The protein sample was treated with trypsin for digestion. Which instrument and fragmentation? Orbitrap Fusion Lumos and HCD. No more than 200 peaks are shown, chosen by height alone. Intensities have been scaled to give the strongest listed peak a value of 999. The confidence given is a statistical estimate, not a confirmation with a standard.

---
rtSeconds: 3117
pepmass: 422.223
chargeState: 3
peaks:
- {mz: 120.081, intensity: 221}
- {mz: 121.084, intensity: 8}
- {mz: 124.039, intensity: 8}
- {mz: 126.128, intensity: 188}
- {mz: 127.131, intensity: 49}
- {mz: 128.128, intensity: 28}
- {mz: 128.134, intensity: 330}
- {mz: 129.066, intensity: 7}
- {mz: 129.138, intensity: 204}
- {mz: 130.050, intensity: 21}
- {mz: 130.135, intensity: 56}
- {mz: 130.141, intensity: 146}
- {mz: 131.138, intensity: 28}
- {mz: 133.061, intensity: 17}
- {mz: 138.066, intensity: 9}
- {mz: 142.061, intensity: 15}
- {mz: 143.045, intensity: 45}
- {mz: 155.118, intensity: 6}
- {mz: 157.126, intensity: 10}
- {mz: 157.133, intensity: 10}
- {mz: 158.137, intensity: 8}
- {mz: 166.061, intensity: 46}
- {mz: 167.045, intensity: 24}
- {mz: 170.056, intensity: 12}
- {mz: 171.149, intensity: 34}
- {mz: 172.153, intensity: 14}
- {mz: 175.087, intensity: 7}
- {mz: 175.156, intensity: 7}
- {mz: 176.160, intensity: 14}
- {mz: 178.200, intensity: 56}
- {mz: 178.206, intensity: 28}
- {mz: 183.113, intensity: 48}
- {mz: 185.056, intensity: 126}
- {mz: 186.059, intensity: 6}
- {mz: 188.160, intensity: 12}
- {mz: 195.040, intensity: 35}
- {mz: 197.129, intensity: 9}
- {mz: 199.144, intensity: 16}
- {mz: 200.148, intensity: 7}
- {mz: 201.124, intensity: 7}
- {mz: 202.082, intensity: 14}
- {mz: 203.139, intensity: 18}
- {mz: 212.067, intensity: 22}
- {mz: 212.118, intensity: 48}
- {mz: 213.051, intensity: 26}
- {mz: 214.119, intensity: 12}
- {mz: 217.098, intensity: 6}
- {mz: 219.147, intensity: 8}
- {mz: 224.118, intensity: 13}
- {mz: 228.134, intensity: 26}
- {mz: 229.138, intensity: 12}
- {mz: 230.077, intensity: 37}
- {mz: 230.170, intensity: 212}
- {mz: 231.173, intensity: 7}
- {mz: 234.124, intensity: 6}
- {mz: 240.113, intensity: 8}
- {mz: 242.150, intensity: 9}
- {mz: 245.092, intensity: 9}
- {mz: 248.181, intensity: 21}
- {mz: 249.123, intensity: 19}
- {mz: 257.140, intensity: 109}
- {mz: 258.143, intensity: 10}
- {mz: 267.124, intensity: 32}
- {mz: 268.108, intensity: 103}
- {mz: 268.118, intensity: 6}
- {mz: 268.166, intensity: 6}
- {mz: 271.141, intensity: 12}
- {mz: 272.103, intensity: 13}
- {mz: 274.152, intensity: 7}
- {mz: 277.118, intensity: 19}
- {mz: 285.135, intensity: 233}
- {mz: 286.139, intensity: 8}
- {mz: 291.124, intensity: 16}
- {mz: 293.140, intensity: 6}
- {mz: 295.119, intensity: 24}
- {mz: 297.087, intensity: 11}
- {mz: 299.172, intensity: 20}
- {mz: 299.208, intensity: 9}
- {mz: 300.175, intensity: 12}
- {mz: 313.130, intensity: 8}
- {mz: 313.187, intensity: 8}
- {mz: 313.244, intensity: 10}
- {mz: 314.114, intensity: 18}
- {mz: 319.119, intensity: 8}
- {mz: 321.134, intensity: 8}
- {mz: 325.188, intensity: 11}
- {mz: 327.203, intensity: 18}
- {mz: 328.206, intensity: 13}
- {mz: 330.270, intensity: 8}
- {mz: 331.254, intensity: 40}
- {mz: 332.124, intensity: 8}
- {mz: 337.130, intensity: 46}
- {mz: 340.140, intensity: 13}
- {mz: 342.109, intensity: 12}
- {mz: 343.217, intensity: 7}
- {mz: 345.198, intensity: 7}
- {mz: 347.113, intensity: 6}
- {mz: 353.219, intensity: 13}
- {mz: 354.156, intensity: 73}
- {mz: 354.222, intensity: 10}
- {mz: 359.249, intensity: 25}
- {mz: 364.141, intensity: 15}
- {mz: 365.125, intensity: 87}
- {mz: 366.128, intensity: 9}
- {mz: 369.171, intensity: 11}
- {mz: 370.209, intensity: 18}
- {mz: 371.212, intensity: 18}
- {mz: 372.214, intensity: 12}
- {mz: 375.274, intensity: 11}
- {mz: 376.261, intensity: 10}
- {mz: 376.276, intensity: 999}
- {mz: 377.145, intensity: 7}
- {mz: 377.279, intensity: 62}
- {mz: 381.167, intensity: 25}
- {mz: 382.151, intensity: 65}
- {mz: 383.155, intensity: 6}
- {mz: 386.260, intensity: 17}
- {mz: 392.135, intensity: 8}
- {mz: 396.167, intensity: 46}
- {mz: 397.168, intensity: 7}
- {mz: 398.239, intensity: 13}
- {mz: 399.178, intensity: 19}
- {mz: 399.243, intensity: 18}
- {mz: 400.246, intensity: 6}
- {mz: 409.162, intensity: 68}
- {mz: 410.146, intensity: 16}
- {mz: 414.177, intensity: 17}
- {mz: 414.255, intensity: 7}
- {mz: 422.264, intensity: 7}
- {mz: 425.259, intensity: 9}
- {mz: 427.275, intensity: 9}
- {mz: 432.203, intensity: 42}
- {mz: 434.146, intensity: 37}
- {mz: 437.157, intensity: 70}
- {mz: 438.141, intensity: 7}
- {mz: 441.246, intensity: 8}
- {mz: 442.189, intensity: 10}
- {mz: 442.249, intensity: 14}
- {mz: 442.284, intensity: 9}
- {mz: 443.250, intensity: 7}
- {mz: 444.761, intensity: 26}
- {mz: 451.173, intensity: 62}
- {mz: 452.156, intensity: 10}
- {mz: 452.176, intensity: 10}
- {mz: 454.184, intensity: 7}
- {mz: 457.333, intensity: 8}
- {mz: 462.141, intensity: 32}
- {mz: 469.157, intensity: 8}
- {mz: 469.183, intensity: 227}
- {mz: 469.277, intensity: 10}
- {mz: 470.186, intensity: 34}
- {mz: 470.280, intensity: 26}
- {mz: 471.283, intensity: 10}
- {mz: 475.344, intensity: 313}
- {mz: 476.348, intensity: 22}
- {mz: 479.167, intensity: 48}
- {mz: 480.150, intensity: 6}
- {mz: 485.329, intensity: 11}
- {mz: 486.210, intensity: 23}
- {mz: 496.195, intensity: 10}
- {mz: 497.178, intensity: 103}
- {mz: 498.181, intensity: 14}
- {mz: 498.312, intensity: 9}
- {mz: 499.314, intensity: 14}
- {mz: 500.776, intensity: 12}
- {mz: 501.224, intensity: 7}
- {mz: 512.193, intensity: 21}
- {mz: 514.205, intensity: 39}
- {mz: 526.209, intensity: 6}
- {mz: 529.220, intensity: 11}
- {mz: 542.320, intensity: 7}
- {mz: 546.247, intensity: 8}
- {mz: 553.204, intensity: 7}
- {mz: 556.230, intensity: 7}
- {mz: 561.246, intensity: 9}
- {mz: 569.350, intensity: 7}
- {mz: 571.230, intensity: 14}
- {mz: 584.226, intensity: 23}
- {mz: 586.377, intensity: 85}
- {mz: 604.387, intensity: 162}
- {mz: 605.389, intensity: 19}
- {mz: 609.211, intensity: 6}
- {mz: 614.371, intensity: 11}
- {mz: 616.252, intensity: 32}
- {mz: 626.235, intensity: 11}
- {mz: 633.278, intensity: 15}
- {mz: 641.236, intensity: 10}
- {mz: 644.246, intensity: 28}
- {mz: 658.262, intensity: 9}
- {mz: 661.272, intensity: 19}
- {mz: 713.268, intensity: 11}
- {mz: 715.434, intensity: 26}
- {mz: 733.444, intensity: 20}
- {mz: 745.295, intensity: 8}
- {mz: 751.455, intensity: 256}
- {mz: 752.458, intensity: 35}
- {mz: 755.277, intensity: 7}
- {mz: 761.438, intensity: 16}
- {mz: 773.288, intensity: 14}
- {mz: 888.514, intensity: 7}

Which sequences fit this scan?
DNFHFEVK(+229.16)
Confidence: almost certain, 99%

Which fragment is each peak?
120.081 = imm(F), 121.084 = imm(F) M+1, 126.128 = reporter, 127.131 = reporter, 128.128 = reporter, 128.134 = reporter, 129.138 = reporter, 130.135 = reporter, 130.141 = reporter, 131.138 = reporter, 202.082 = a2, 212.067 = b2-H2O, 213.051 = b2-NH3, 230.077 = b2, 230.170 = intact tag, 231.173 = intact tag M+1, 249.123 = internal-FE-CO, 257.140 = internal-FH-CO, 258.143 = internal-FH-CO M+1, 277.118 = internal-FE, 285.135 = internal-FH, 286.139 = internal-FH M+1, 359.249 = y1-NH3, 376.276 = y1, 377.145 = b3, 377.279 = y1 M+1, 396.167 = internal-HFE-H2O, 397.168 = internal-HFE-H2O M+1, 399.178 = internal-NFH, 414.177 = internal-HFE, 432.203 = internal-FHF, 444.761 = y5 2+, 457.333 = y2-H2O, 475.344 = y2, 476.348 = y2 M+1, 486.210 = a4, 496.195 = b4-H2O, 497.178 = b4-NH3, 498.181 = b4-NH3 M+1, 514.205 = b4, 546.247 = internal-NFHF, 561.246 = internal-FHFE, 586.377 = y3-H2O, 604.387 = y3, 605.389 = y3 M+1, 633.278 = a5, 644.246 = b5-NH3, 661.272 = b5, 733.444 = y4-H2O, 751.455 = y4, 752.458 = y4 M+1, 773.288 = b6-NH3, 888.514 = y5

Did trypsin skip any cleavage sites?
Count: 0.

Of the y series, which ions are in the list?
y1, y2, y3, y4 and y5.

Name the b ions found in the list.
b2, b3, b4 and b5.